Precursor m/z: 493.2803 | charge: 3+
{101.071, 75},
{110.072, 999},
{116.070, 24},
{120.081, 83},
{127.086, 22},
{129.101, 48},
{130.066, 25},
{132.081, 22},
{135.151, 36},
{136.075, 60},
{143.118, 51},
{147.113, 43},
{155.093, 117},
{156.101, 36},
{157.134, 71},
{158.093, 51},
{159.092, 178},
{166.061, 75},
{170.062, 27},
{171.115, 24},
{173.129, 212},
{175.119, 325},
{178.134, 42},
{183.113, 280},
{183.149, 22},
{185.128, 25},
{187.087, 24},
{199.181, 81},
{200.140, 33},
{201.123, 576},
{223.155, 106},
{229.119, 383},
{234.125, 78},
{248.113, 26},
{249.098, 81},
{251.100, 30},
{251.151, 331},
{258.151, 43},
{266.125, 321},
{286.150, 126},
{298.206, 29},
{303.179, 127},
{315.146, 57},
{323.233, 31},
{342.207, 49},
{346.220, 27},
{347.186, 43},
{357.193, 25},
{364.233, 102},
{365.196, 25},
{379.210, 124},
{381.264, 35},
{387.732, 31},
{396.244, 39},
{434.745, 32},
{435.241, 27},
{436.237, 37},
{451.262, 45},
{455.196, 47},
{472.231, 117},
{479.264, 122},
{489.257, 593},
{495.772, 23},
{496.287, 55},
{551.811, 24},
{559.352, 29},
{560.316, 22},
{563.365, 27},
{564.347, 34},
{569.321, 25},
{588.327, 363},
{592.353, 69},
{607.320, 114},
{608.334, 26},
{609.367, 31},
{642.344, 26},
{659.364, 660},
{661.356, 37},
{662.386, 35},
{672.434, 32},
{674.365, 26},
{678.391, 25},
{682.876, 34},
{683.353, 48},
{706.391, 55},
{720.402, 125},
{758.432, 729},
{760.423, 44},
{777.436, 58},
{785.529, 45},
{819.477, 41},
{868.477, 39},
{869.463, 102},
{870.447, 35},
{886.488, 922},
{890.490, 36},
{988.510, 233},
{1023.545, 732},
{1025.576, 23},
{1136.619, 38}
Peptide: LDILHQVAVWQR
Match probability: 0.99
Modified residues: none | Chemical formula: C68H108N20O17 | Mass error: -0.7 ppm | Explained intensity: 74% | Bond coverage: 11 of 11 | Residues the ladder does not order: none
Explained peaks: imm Q 101.071 | imm H 110.072 | internal-VA-CO 143.118 | y1-NH3 158.093 | imm W 159.092 | internal-VA 171.115 | y1 175.119 | a2 201.123 | internal-LH-CO 223.155 | b2 229.119 | internal-LH 251.151 | internal-HQ 266.125 | y2-NH3 286.150 | y2 303.179 | internal-WQ 315.146 | b3 342.207 | internal-AVW 357.193 | internal-ILH 364.233 | internal-HQV 365.196 | internal-LHQ 379.210 | y7-NH3++ 435.241 | y3-NH3 472.231 | internal-DILH 479.264 | y3 489.257 | y9-NH3++ 560.316 | a5 564.347 | y4 588.327 | b5 592.353 | y5-NH3 642.344 | y5 659.364 | y11-NH3++ 674.365 | y11++ 682.876 | b6 720.402 | y6 758.432 | b7 819.477 | y7-NH3 869.463 | y7 886.488 | y8 1023.545 | y9 1136.619

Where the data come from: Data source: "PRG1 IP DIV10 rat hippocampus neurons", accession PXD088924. In terms of species, the sample is from Rattus norvegicus. Recorded for this sample: material: primary hippocampal neurons, immunoprecipitate; time: 10 days in vitro. Cleaved with trypsin. The instrument in this experiment was Q Exactive HF-X. Fragment peaks have been charge-reduced to 1+ wherever their charge could be determined.